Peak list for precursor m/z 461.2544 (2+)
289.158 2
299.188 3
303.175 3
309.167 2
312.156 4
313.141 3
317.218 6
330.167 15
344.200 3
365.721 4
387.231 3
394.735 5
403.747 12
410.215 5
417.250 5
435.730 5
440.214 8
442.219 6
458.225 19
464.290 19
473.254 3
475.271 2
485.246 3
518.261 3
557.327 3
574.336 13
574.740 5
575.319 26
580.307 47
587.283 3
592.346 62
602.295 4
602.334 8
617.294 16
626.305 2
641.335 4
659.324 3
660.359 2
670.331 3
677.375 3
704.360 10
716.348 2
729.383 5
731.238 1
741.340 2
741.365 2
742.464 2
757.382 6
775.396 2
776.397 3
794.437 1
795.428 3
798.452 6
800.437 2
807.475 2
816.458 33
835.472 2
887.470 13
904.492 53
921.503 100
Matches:
1. DK(hib)QFVAK, 90%
Mods: hydroxyisobutyrylation on K2 | Elemental formula: C42H68N10O13 | Calculated monoisotopic mass: 920.4967 Da | Precursor mass error: -2.7 ppm | Explained intensity: 50% | Protein's organism: Mus musculus | Residues whose order the peaks leave open: none
Peak annotations: prec at 921.503, y5 at 592.346, y5-NH3 at 575.319, y4 at 464.290, b3 at 458.225, b2 at 330.167, y6 2+ at 403.747, b5 at 704.360, b3-H2O at 440.214, y3 at 317.218, b6-H2O at 757.382, b2-H2O at 312.156, b2-NH3 at 313.141, b4-H2O at 587.283, b6 at 775.396

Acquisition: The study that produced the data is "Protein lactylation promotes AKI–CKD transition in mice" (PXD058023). Sample organism: Mus musculus. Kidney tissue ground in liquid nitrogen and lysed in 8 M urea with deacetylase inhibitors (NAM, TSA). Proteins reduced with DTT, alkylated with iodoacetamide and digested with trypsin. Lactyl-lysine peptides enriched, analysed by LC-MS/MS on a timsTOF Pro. The sample: material: kidney. Digested with trypsin. For these measurements the instrument was timsTOF Pro. Multiply charged fragments may be listed at their singly charged m/z, since the data were charge-deconvoluted.